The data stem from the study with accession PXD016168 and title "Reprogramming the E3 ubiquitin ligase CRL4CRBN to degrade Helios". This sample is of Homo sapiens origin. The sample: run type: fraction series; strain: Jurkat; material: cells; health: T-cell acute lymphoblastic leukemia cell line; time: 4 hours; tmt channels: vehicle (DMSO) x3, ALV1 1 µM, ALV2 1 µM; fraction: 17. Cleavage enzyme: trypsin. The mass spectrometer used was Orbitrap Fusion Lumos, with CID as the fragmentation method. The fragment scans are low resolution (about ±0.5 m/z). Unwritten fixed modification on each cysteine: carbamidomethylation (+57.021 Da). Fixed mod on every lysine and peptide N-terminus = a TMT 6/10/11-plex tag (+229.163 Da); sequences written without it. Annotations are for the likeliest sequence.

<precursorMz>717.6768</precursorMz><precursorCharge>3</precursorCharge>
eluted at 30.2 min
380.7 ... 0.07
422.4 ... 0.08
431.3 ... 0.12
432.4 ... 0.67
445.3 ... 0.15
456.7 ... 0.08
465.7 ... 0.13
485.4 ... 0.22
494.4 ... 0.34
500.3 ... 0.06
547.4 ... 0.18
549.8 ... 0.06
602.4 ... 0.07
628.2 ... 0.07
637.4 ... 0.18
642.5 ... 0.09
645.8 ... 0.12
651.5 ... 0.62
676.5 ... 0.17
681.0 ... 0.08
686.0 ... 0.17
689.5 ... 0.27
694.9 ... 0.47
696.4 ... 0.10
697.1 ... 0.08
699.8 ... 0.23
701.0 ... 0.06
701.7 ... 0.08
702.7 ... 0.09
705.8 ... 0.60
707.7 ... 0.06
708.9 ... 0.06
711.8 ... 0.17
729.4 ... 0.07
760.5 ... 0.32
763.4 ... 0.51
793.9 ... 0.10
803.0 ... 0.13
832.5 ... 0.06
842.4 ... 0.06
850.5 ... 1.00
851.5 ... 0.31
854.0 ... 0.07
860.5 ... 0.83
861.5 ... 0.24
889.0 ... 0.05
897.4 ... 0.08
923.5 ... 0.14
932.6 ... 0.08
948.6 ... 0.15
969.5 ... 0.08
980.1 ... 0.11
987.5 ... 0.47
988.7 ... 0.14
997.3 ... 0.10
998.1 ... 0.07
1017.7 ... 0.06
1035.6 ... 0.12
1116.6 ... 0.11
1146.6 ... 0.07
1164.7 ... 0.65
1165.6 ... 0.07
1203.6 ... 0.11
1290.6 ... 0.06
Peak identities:
432.4 → y(4)
547.4 → y(5) +N(deam)
676.5 → y(6) +E
763.4 → y(7) +S
850.5 → y(8) +S
987.5 → y(9) +H
494.4 → y(9)++
1116.6 → y(10) +E
1203.6 → y(11) +S
602.4 → y(11)++
1290.6 → y(12) +S
645.8 → y(12)++
696.4 → y(13)++ +T
854.0 → y(16)++ +PFA
897.4 → y(17)++ +S
445.3 → b(2) +QS
689.5 → b(4) +PF
760.5 → b(5) +A
948.6 → b(7) +TS
1035.6 → b(8) +S
1164.7 → b(9) +E
651.5 → b(10)++ +H
694.9 → b(11)++ +S
803.0 → b(13)++ +SE
860.5 → b(14)++ +N(deam)
932.6 → b(16)++ +GS
832.5 → y(8)-H2O
969.5 → y(9)-H2O
485.4 → y(9)-H2O++
549.8 → y(10)-H2O++
1017.7 → b(8)-H2O
1146.6 → b(9)-H2O
642.5 → b(10)-H2O++
686.0 → b(11)-H2O++
729.4 → b(12)-H2O++
793.9 → b(13)-H2O++
923.5 → b(16)-H2O++
980.1 → b(17)-H2O++
431.3 → b(6)++ or y(12)+++
711.8 → precursor-H2O+++
851.5 → y(8) isotope
988.7 → y(9) isotope
1165.6 → b(9) isotope
Top hit: QSPFATSSEHSSEN(deam)GSLR
How sure: near certain
Alternative assignments: none close
Modifications: deamidation on N14 | Calculated monoisotopic mass: 2150.0079 Da | Error: +0.3 ppm | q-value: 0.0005 | Species: Homo sapiens | Neutral mass: 2150.009 Da | Order not fixed by the main ion series: P3-F4, G15-S16, L17-R18